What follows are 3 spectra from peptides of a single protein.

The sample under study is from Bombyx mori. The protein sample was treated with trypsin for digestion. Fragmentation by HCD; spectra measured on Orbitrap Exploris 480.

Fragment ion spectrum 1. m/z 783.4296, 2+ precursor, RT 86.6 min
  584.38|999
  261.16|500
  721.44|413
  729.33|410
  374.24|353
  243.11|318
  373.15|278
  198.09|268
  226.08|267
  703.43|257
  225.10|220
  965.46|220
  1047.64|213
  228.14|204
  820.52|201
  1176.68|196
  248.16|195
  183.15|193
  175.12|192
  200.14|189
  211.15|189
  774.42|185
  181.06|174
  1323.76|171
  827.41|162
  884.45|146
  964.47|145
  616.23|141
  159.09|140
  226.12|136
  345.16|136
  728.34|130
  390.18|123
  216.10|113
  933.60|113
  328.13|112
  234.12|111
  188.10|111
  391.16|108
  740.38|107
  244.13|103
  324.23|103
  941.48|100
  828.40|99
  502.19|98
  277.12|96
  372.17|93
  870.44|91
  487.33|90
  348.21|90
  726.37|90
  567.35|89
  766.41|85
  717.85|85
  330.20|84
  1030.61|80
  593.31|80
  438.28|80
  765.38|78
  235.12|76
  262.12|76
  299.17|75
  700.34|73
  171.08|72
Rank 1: QNFENLVHPILNK, 99%
Peak labels: PI-CO internal = 183.15; NL-CO internal = 200.14; PI internal = 211.15; b2-H2O = 225.10; b2-NH3 = 226.08; NL internal = 228.14; NF-CO internal = 234.12; b2 = 243.11; y2-NH3 = 244.13; y2 = 261.16; NF internal = 262.12; FE internal = 277.12; PIL internal = 324.23; HPI internal = 348.21; b3-H2O = 372.17; b3-NH3 = 373.15; y3 = 374.24; b3 = 390.18; NFE internal = 391.16; PILN internal = 438.28; y4 = 487.33; b4-NH3 = 502.19; y5-NH3 = 567.35; y5 = 584.38; b5-NH3 = 616.23; y6 = 721.44; b6-H2O = 728.34; b6-NH3 = 729.33; y7 = 820.52; b7-H2O = 827.41; b7-NH3 = 828.40; y8 = 933.60; b8-H2O = 964.47; b8-NH3 = 965.46; y9-NH3 = 1030.61; y9 = 1047.64; y10 = 1176.68; y11 = 1323.76

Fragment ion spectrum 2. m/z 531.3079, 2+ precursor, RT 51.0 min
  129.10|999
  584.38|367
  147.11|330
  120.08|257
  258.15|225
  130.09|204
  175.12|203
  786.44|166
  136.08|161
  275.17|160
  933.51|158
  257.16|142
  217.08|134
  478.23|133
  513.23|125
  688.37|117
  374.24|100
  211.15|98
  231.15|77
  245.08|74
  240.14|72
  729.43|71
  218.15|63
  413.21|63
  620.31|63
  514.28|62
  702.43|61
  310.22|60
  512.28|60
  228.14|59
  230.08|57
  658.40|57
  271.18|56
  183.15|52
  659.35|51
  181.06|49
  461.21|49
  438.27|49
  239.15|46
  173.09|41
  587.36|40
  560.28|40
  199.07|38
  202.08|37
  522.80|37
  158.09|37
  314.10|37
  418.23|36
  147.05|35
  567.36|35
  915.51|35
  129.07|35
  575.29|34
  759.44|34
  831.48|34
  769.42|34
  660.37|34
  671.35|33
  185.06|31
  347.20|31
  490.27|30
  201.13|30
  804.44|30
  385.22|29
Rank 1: KFSDPLVQK, 99%
Peak labels: immonium F = 120.08; y1-H2O = 129.10; y1-NH3 = 130.09; y1 = 147.11; PL-CO internal = 183.15; PL internal = 211.15; VQ internal = 228.14; y2-H2O = 257.16; y2-NH3 = 258.15; y2 = 275.17; PLV internal = 310.22; y3 = 374.24; b7-H2O²⁺ = 385.22; SDPL internal = 413.21; PLVQ internal = 438.27; b4-NH3 = 461.21; b4 = 478.23; prec-NH3²⁺ = 522.80; y5-NH3 = 567.36; b5 = 575.29; y5 = 584.38; b6-NH3 = 671.35; b6 = 688.37; y7 = 786.44; b8 = 915.51; y8 = 933.51

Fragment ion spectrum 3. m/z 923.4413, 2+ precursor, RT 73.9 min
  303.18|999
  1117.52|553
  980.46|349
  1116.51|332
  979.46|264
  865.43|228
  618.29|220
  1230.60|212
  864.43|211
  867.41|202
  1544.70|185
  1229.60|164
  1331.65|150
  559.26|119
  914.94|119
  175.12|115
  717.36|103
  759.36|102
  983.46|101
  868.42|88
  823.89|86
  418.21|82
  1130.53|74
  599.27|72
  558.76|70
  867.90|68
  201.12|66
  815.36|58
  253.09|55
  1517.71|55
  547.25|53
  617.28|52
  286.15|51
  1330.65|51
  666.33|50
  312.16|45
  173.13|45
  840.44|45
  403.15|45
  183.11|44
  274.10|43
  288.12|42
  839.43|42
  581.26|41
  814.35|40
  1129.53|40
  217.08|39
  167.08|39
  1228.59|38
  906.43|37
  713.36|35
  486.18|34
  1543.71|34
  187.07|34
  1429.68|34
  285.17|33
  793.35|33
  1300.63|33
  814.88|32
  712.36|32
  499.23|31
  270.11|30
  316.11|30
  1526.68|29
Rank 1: LSEGETLHDFVAEDQR, 99%
Peak labels: a2 = 173.13; y1 = 175.12; b2-H2O = 183.11; EG internal = 187.07; b2 = 201.12; SE internal = 217.08; HD internal = 253.09; GET-H2O internal = 270.11; SEG internal = 274.10; y2-NH3 = 286.15; GET internal = 288.12; y2 = 303.18; b3-H2O = 312.16; EGE internal = 316.11; SEGE internal = 403.15; y3 = 418.21; HDFV internal = 499.23; y4 = 547.25; y9²⁺ = 558.76; b6-H2O = 599.27; b6 = 617.28; y5 = 618.29; b7-H2O = 712.36; y6 = 717.36; y7 = 864.43; y7 M+1 = 865.43; y8 = 979.46; y9 = 1116.51; b10 = 1129.53; b11 = 1228.59; y10 = 1229.60; y10 M+1 = 1230.60; y11 = 1330.65; b14 = 1543.71

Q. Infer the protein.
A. 97 kDa heat shock protein (101745384, A0A8R2C6R9).

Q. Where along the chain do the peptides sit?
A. KFSDPLVQK (77-85), LSEGETLHDFVAEDQR (647-662), QNFENLVHPILNK (790-802).

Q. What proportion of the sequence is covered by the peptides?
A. Coverage 5% (38/840 residues).